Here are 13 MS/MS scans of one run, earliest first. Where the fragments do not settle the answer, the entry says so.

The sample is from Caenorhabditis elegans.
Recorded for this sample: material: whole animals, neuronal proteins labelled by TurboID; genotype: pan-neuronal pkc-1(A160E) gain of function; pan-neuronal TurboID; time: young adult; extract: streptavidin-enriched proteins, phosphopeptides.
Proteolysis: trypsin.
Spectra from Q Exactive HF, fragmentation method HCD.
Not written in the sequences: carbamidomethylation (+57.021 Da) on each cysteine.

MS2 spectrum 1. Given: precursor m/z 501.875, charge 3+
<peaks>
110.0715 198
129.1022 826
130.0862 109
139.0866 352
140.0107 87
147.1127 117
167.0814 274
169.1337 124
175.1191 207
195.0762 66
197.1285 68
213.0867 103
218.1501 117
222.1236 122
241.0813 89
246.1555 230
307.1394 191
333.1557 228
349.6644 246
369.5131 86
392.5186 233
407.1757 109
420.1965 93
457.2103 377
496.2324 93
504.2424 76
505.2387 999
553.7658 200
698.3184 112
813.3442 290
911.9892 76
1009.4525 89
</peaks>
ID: ETS(ph)PPVDGHEEAR, 0.75; else ET(ph)SPPVDGHEEAR, 0.25
Too few site-determining ions to place the modification firmly.
Protein: RNA-binding protein Musashi homolog 1 (msi-1, G5EFS2)
Identified fragments (top candidate):
505.2387,y9 2+
813.3442,y7
349.6644,y6 2+
246.1555,y2
175.1191,y1
553.7658,y10 2+
110.0715,imm. H
169.1337,PV-CO internal
698.3184,y6
407.1757,y7 2+
213.0867,b2-H2O
496.2324,y9-H2O 2+
1009.4525,y9
369.5131,y10 3+
504.2424,y4
197.1285,PV internal

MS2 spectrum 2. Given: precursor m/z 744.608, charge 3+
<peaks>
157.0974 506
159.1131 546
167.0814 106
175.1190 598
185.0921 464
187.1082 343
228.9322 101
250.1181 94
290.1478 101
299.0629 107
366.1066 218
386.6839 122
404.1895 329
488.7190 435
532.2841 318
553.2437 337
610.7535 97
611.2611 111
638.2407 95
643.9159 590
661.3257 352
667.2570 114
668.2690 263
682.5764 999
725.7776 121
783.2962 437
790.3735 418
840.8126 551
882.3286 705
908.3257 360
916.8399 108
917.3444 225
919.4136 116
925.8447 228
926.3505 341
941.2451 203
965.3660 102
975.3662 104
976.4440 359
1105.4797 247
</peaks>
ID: VSPST(ph)DDDDDEGEEEKNDR, 0.65; else VSPS(ph)TDDDDDEGEEEKNDR, 0.35
Too few site-determining ions to place the modification firmly.
Protein: Ceramide synthase hyl-1 (hyl-1, G5ED45)
Identified fragments (top candidate):
682.5764,y17 3+
882.3286,y15-H3PO4 2+
175.1190,y1
840.8126,y14 2+
159.1131,a2
157.0974,SP-CO internal
185.0921,SP internal
783.2962,y13 2+
488.7190,y8 2+
790.3735,y6
976.4440,y8
661.3257,y5
187.1082,b2
926.3505,y16-H3PO4 2+ isotope
553.2437,y9 2+
404.1895,y3
532.2841,y4
668.2690,y11 2+
1105.4797,y9
925.8447,y16-H3PO4 2+
366.1066,PST(ph) internal
386.6839,y6-H2O 2+
725.7776,y12 2+
919.4136,y7
167.0814,SP-H2O internal
290.1478,y2
610.7535,y10 2+

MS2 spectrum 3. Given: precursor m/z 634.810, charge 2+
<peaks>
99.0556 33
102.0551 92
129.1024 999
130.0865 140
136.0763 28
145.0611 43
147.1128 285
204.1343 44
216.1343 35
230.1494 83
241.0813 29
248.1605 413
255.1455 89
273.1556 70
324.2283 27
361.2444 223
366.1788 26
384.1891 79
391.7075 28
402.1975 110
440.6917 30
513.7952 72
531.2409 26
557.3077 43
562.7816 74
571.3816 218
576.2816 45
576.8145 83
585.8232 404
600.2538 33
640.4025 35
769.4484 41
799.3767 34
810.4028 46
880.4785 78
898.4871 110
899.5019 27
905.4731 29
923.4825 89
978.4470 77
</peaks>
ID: GSKEES(ph)PILTK, 0.99
Mods: phosphorylation on S6; Monoisotopic mass: 1267.6061 Da; Matched intensity: 88%; Protein: CUB domain-containing protein (CELE_T28D6.5, I2HAF0)
Identified fragments:
129.1024,y1-H2O
248.1605,y2
585.8232,prec-H3PO4 2+
147.1128,y1
361.2444,y3
571.3816,y5
130.0865,y1-NH3
402.1975,b4
898.4871,y8-H3PO4
102.0551,imm. E
255.1455,b3-H2O
923.4825,b9-H3PO4
230.1494,y2-H2O
384.1891,b4-H2O
978.4470,y8-H2O
562.7816,y9 2+
513.7952,y9-H3PO4 2+
273.1556,b3
810.4028,b8-H3PO4
145.0611,b2
557.3077,y10-H3PO4 2+
769.4484,y7-H3PO4
640.4025,y6-H3PO4
216.1343,SK internal
324.2283,PIL internal
531.2409,b5

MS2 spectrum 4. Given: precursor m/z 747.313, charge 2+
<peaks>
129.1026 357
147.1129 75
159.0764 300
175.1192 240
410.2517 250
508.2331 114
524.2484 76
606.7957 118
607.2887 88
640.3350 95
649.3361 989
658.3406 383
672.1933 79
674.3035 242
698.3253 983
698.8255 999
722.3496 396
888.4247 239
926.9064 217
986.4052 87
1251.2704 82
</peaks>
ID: IARS(ph)PS(ph)PTGYER, 0.90
Mods: phosphorylation on S4 and phosphorylation on S6; Monoisotopic mass: 1492.6113 Da; Matched intensity: 63%; Protein: Calponin-homology (CH) domain-containing protein (fln-2, D0VWL6)
Identified fragments:
698.8255,prec-H3PO4 2+ isotope
698.3253,prec-H3PO4 2+
722.3496,y6
159.0764,TG internal
410.2517,b4-H3PO4
674.3035,b6-H3PO4
175.1192,y1
888.4247,y8-H3PO4
508.2331,b4
607.2887,y5-H2O
986.4052,y8
524.2484,y4

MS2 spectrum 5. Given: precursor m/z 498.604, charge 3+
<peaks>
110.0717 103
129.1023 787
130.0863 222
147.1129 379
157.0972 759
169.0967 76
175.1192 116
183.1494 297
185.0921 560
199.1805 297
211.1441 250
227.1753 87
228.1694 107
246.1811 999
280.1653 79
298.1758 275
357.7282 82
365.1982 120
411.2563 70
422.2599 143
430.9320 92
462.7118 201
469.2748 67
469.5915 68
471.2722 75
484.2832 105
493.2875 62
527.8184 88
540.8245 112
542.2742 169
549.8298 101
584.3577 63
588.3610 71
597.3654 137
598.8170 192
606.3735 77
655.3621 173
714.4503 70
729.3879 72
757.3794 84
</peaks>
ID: SPLITTS(ph)PKKDVK, 0.60; else SPLIT(ph)TSPKKDVK, 0.20; else SPLITT(ph)SPKKDVK, 0.15
Too few site-determining ions to place the modification firmly.
Protein: Ion_trans_2 domain-containing protein (C17H12.10, O45081)
Identified fragments (top candidate):
246.1811,y2
129.1023,y1-H2O
157.0972,a2
185.0921,b2
147.1129,y1
199.1805,LI-CO internal
183.1494,PL-CO internal
298.1758,b3
211.1441,PL internal
130.0863,y1-NH3
598.8170,y10 2+
655.3621,y11 2+
542.2742,y9 2+
228.1694,y2-H2O
549.8298,y10-H3PO4 2+
227.1753,LI internal
357.7282,y6 2+
280.1653,b3-H2O
606.3735,y11-H3PO4 2+
714.4503,y6
411.2563,b4
469.5915,y12 3+
469.2748,PKKD internal
493.2875,y9-H3PO4 2+

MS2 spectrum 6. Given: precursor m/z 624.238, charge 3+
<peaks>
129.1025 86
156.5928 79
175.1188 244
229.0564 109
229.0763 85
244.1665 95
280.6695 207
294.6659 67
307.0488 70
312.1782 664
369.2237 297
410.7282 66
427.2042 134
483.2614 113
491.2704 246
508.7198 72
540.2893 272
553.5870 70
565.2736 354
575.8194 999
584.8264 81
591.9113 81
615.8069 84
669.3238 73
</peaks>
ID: (pyro)-QRDS(ph)IEDS(ph)QEIDHR, 0.90
Mods: cyclisation to pyroglutamate on the N-terminus, phosphorylation on S4 and phosphorylation on S8; Monoisotopic mass: 1869.6932 Da; Matched intensity: 38%; Protein: Protein clarinet (cla-1, W6RTA4)
Identified fragments:
312.1782,y2
565.2736,b5-H3PO4
540.2893,y4
175.1188,y1
427.2042,y3
156.5928,y2 2+

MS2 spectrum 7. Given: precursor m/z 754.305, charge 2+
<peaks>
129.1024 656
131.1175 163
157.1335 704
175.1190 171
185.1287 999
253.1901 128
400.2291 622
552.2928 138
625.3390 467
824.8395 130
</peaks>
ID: ALLS(ph)CSGAST(ph)PQR, 0.35; else ALLSCS(ph)GAST(ph)PQR, 0.15; else ALLS(ph)CS(ph)GASTPQR, 0.15; else ALLS(ph)CSGAS(ph)TPQR, 0.15; else other, 0.20
Too few site-determining ions to place the modification firmly.
Identified fragments (top candidate):
185.1287,b2
157.1335,a2
400.2291,y3
175.1190,y1

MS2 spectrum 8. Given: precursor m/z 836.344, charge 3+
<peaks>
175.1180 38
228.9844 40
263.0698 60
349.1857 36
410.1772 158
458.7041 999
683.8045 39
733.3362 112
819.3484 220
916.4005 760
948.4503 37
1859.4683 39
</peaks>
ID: M(ox)DELEKYSSES(ph)PVPPEEDSSR, 0.60; else M(ox)DELEKYSS(ph)ESPVPPEEDSSR, 0.10; else M(ox)DELEKYS(ph)SESPVPPEEDSSR, 0.10; else other, 0.20
Too few site-determining ions to place the modification firmly.
Protein: AO13 ankyrin (unc-44, Q17343)
Identified fragments (top candidate):
458.7041,y8 2+
916.4005,y8
819.3484,y7
410.1772,y7 2+
263.0698,b2
175.1180,y1
349.1857,y3

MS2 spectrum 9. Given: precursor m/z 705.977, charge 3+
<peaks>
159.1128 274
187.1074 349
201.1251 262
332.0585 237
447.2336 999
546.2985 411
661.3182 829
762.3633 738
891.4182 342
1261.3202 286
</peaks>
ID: VSLADEGVES(ph)GTETDVNASR, 0.75; else VSLADEGVESGT(ph)ETDVNASR, 0.15; else other, 0.10
Too few site-determining ions to place the modification firmly.
Protein: Protein bicaudal D homolog (bicd-1, V6CJ04)
Identified fragments (top candidate):
447.2336,y4
661.3182,y6
762.3633,y7
546.2985,y5
187.1074,b2
891.4182,y8
159.1128,a2
201.1251,SL internal

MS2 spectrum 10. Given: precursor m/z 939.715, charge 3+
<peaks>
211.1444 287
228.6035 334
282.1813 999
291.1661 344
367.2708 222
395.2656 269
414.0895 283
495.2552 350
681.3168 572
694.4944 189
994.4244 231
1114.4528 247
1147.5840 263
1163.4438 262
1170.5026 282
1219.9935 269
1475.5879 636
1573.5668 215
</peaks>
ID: APLLTEQQHQPES(ph)GEES(ph)DGEGFGSK, 0.85; else other, 0.15
Mods: phosphorylation on S13 and phosphorylation on S17; Monoisotopic mass: 2816.1215 Da; Matched intensity: 52%; Protein: AO13 ankyrin (unc-44, Q17343)
Identified fragments:
282.1813,b3
681.3168,y7
495.2552,y5
291.1661,y3
211.1444,PL internal
395.2656,b4
367.2708,a4
1573.5668,y15-H3PO4

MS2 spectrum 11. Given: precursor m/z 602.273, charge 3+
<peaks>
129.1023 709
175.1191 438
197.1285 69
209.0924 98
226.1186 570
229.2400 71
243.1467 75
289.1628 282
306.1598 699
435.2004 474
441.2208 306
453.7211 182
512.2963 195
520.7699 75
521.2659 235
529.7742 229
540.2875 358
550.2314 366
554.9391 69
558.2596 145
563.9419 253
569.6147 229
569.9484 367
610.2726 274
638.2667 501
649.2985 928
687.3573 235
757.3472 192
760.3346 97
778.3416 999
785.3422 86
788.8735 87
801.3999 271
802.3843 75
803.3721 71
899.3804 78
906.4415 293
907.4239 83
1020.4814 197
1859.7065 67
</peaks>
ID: RTS(ph)NVFNKEVDEMR, 0.60; else RT(ph)SNVFNKEVDEMR, 0.35
Too few site-determining ions to place the modification firmly.
Protein: Acetylcholine receptor subunit alpha-type deg-3 (deg-3, P54244)
Identified fragments (top candidate):
778.3416,y6
649.2985,y5
306.1598,y2
638.2667,b5
435.2004,y3
175.1191,y1
569.9484,prec-H3PO4 3+ isotope
550.2314,y4
540.2875,b5-H3PO4
441.2208,b4-H3PO4
906.4415,y7
610.2726,a5
801.3999,b7-H3PO4
687.3573,b6-H3PO4
529.7742,b9-H3PO4 2+
569.6147,prec-H3PO4 3+
1020.4814,y8
453.7211,y7 2+
760.3346,y6-H2O
785.3422,b6
899.3804,b7
243.1467,NK internal

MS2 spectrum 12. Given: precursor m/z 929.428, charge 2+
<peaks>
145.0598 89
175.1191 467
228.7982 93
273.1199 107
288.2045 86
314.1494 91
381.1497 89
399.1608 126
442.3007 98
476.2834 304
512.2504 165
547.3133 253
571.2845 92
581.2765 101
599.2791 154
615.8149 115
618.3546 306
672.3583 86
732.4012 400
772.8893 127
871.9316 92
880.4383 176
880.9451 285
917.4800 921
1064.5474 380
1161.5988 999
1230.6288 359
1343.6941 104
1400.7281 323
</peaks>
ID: SGAGSGLS(ph)PFGQNAASTIR, 0.99
Mods: phosphorylation on S8; Monoisotopic mass: 1856.8418 Da; Matched intensity: 91%; Protein: Intermediate filament protein ifa-1 (ifa-1, P90901)
Identified fragments:
1161.5988,y11
917.4800,y9
175.1191,y1
732.4012,y7
1064.5474,y10
1230.6288,y12-H3PO4
1400.7281,y14-H3PO4
618.3546,y6
476.2834,y4
880.9451,prec-H3PO4 2+ isotope
547.3133,y5
880.4383,prec-H3PO4 2+
512.2504,b7-H2O
599.2791,b8-H3PO4
772.8893,y16-H3PO4 2+
399.1608,b6-H2O
615.8149,y12-H3PO4 2+
273.1199,b4
1343.6941,y13-H3PO4
145.0598,b2
672.3583,y13-H3PO4 2+
288.2045,y2

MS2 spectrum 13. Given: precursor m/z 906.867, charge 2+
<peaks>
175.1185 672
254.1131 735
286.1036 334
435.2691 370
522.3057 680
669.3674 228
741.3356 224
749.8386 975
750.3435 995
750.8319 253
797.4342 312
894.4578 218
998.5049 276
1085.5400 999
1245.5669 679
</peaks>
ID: SES(ph)PSCSSNQFSFLR, 0.95
Mods: phosphorylation on S3; Monoisotopic mass: 1811.7186 Da; Matched intensity: 85%; Protein: Cyclin N-terminal domain-containing protein (CELE_Y71F9B.6, A0A078BPD7)
Identified fragments:
1085.5400,y9
750.3435,y13-H3PO4 2+ isotope
749.8386,y13-H3PO4 2+
522.3057,y4
1245.5669,y10
175.1185,y1
435.2691,y3
286.1036,b3-H3PO4
797.4342,y6
998.5049,y8
669.3674,y5
894.4578,y7-NH3